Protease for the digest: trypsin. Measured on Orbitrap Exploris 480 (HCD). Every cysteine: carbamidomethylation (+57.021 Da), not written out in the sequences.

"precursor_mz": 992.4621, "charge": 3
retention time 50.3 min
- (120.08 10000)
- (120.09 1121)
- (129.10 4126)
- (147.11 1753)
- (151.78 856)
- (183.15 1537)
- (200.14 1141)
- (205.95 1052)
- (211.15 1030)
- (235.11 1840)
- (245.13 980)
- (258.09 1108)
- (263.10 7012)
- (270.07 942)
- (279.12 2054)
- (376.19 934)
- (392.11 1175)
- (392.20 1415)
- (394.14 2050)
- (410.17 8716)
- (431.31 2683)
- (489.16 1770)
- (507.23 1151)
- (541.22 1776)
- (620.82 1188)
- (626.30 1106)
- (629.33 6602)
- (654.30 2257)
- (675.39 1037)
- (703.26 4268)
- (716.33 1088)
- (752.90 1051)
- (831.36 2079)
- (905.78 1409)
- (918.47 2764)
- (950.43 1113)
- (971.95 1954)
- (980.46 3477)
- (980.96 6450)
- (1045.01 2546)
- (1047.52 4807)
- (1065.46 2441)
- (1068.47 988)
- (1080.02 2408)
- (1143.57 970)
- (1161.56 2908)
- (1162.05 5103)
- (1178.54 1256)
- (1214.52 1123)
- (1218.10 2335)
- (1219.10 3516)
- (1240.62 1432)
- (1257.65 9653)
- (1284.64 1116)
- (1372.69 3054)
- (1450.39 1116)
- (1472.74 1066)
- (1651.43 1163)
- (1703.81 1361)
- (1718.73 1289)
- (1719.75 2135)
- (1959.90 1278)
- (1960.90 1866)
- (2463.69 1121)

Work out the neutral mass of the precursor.
(m/z − 1.00728) × 3 = 2974.364 Da.

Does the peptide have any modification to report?
Negative.

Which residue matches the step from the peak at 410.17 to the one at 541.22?
The peaks are 131.05 apart, matching methionine (M) with residue mass 131.04.

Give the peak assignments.
mz,ion
147.11,y1
431.31,y3
675.39,y5
918.47,y7
1047.52,y8
1257.65,y10
629.33,y10²⁺
1372.69,y11
1959.90,y16
980.46,y16²⁺
1080.02,y18²⁺
1161.56,y19²⁺
1218.10,y20²⁺
263.10,b2
410.17,b3
541.22,b4
654.30,b5
1718.73,b14
129.10,y1-H2O
1143.57,y9-NH3
1240.62,y10-NH3
620.82,y10-NH3²⁺
971.95,y16-NH3²⁺
235.11,a2
626.30,a5
183.15,internal PI-CO
200.14,internal AK
211.15,internal PI
245.13,internal ML
258.09,internal PC
279.12,internal FM
392.11,internal CCA
392.20,internal FML
394.14,internal DFM
489.16,internal PCCA
507.23,internal DFML
703.26,internal PCCAVD
120.08,immonium F
980.96,y16²⁺ M+1
1162.05,y19²⁺ M+1
1960.90,y16 M+1

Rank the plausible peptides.
FDFMLYAKPCCAVDPIENEEDRKK
Match confidence: secure

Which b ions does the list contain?
b2, b3, b4, b5 and b14.